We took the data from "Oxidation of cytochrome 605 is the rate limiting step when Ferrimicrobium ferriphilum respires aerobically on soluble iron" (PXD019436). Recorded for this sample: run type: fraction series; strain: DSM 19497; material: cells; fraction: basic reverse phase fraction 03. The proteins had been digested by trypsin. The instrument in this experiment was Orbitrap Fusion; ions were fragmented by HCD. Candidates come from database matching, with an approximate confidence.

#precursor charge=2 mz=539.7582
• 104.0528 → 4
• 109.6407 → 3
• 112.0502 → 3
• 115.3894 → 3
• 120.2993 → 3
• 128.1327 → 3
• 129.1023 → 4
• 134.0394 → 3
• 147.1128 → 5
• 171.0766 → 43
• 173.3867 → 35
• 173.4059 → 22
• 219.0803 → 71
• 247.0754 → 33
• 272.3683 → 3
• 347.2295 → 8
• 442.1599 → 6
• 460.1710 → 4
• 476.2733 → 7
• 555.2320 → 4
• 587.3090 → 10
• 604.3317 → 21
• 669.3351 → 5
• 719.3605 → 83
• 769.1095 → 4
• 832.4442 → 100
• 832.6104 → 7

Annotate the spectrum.
104.0528 imm(M); 129.1023 y1-H2O; 147.1128 y1; 219.0803 a2; 247.0754 b2; 347.2295 y3; 460.1710 int(DQES); 476.2733 y4; 587.3090 y5-NH3; 604.3317 y5; 719.3605 y6; 832.4442 y7

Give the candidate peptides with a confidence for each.
DMLDQESLK
Estimated confidence: firm, 99%

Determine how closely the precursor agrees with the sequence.
Theoretical m/z 539.7579; mass error +0.6 ppm.

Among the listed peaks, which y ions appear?
y1, y3, y4, y5, y6 and y7.

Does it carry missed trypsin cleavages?
None were missed.